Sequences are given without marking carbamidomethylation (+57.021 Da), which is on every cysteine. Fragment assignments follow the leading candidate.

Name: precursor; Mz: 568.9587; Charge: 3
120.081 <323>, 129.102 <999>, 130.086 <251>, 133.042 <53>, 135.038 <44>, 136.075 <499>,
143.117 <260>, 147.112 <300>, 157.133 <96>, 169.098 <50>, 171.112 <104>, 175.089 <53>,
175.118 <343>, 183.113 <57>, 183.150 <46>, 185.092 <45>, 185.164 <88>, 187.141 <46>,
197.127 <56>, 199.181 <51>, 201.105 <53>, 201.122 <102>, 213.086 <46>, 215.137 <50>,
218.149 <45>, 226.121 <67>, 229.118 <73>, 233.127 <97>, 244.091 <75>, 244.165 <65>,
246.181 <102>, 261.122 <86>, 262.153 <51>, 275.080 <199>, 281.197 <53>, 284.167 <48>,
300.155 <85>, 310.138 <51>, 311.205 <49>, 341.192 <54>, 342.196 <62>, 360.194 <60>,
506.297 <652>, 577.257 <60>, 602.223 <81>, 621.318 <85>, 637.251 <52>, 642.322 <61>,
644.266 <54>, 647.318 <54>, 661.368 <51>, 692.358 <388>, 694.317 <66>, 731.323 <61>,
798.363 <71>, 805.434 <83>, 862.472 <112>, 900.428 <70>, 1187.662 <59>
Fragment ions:
y1 +K 147.11
y2 +V 246.18
y4 +PY 506.30
y5 +D 621.32
y6 +A 692.36
y7 +L 805.43
y8 +G 862.47
b2 +GL 171.11
b6 642.32
b9 +SNG 900.43
y1-H2O 129.10
y1-NH3 130.09
b3-H2O 281.20
a2 143.12
internal DP-CO 185.09
internal DP 213.09
internal PY-CO 233.13
internal PY 261.12
internal LAD 300.16
internal PYV 360.19
internal PMDSNG 602.22
immonium Y 136.08
Candidates:
  GLKPMDSNGLADPYVK - very high, 99%
Modified residues: none; Elemental formula: C75H121N19O24S; Monoisotopic mass: 1703.8553 Da; Bonds covered: 9 of 15; Protein match: Rabphilin-3A (Rph3a, P47708); Position in protein: 405-420; Taxon: Mus musculus; Neutral mass: 1703.854 Da; Order not fixed by the main ion series: G1-L2, K3-D6, S7-N8, P13-Y14

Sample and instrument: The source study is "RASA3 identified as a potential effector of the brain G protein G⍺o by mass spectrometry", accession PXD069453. Species sampled: Mus musculus. The sample: material: whole brain lysate immunoprecipitate; treatment: anti-Gαo IP, GDP; dose: 100 µM nucleotide; extract: gel plug in-gel tryptic digest. Proteins were cut into peptides with trypsin. Acquisition: HCD on Q Exactive Plus.